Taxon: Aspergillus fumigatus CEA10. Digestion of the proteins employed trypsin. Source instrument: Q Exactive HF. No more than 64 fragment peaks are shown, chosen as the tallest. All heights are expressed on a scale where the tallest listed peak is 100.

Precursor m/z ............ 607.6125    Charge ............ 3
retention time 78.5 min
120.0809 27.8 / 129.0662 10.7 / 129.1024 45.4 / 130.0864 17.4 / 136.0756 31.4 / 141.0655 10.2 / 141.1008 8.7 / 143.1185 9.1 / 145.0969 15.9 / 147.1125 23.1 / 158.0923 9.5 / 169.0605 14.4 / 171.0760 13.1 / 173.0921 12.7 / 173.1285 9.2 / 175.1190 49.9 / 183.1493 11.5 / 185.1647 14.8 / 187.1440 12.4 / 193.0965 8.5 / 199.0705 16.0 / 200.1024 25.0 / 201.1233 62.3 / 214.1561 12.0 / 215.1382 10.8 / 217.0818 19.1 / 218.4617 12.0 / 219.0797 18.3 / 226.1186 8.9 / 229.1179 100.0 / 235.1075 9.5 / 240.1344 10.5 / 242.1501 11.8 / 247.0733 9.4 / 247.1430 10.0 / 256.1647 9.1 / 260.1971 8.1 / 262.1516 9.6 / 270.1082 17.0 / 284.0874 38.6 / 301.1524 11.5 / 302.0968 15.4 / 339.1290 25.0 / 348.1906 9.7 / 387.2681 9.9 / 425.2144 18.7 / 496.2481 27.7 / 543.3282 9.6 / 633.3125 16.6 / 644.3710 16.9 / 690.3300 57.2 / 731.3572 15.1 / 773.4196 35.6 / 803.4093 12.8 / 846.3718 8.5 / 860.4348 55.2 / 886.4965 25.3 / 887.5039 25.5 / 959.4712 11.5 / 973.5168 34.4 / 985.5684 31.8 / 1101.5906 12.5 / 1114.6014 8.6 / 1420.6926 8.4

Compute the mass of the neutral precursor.
Take the m/z, subtract 1.00728, multiply what remains by 3, and you get 1819.816 Da.

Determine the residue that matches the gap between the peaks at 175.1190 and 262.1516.
For a gap of 87.0326, the match is serine (S), with residue mass 87.0320.

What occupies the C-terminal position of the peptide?
R, arginine.

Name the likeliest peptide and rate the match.
EGDMDTAQLGLGHAYSR (99%)

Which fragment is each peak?
136.08 immonium Y, 158.09 y1-NH3, 169.06 b2-H2O, 175.12 y1, 262.15 y2, 284.09 b3-H2O, 301.15 internal-TAQ, 302.10 b3, 425.21 y3, 496.25 y4, 633.31 y5, 690.33 y6, 803.41 y7, 860.43 y8, 973.52 y9, 1101.59 y10
Probably co-isolated: VEVLEQELVR (2+, m/z 607.34): 229.12 b2, 387.27 y3, 644.37 y5, 886.50 y7, 985.57 y8, 1114.60 y9